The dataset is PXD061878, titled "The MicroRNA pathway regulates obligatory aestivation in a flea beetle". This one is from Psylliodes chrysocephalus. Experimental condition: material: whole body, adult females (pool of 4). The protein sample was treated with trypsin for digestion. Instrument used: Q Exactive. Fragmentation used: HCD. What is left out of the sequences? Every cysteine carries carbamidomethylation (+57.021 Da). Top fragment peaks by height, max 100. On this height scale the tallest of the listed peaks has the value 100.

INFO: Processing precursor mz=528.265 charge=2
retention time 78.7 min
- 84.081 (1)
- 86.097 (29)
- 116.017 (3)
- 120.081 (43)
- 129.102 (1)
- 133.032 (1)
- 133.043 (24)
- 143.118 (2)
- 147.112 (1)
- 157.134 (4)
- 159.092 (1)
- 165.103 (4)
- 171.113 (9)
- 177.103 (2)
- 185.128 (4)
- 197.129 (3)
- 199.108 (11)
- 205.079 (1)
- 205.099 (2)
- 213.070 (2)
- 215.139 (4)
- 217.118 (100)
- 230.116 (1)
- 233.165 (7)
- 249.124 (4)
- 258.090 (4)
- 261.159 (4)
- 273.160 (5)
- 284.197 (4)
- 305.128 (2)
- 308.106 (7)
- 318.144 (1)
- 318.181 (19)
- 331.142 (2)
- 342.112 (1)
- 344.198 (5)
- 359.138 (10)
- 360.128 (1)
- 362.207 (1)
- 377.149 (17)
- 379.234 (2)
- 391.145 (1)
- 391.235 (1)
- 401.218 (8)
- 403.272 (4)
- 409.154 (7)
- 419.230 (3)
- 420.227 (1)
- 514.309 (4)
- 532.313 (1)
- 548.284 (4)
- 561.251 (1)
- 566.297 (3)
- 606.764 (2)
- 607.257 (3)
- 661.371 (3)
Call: LGFLTFCPT, probability 98%
Modifications: only the fixed ones
Bond coverage: 5 of 8
Source protein: arginine kinase (PSYICH_LOCUS4145, A0A9P0CNS8)
Location: 265-273
Observed mass: 1054.515 Da
Cleavage: one end was not made by the enzyme
Stretches of unproven order: L1-G2, L4-T5, P8-T9
What each peak is: y2 +PT (217.118); y3 +C (377.149); b2 +LG (171.113); b3 +F (318.181); b5 +LT (532.313); y2-H2O (199.108); y3-H2O (359.138); y5-H2O (607.257); b6-H2O (661.371); a2 (143.118); int. GF-CO (177.103); int. LT-H2O (197.129); int. GF (205.099); int. LT (215.139); int. FL-CO (233.165); int. TF (249.124); int. CP (258.090); int. FL (261.159); int. FC (308.106); int. FLT-H2O (344.198); int. FLT (362.207); int. TFC-H2O (391.145); int. TFC (409.154); int. GFLT (419.230); imm(L/I) (86.097); imm(F) (120.081); imm(C(cam)) (133.043)